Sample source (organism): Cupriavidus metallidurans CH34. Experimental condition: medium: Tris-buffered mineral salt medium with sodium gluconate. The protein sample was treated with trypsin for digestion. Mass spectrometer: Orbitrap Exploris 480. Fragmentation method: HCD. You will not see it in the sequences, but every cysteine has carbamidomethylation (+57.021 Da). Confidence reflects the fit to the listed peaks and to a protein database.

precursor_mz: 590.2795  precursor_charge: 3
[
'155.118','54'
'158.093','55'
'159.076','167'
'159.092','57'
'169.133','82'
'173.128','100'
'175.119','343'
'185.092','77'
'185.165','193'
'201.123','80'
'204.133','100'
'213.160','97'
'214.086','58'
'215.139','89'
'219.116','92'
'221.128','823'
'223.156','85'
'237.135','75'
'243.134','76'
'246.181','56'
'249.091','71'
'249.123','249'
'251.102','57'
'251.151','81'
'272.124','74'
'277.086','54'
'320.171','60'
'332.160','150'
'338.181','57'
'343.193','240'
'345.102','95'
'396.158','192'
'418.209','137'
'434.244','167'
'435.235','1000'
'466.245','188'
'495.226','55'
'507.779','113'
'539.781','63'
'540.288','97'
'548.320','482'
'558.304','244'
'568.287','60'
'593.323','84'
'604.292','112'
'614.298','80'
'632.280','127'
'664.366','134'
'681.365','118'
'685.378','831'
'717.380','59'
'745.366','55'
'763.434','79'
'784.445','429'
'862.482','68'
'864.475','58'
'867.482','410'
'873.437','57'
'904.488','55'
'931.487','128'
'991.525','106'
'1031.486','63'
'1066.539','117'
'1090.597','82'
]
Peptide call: M(+15.99)EMGDVVELRPYEGK
Est. probability: 75%
Next best: MEM(+15.99)GDVVELRPYEGK - 15%
The doubt is over which residue is modified.
Protein match: Aconitate hydratase B (acnB, Q1LCH1) | Species: Cupriavidus metallidurans | Observed mass: 1767.817 Da
Peaks accounted for for the leading candidate:
m/z 204.133: y2
m/z 862.482: y7
m/z 991.525: y8
m/z 1090.597: y9
m/z 681.365: y12++
m/z 277.086: b2
m/z 249.091: a2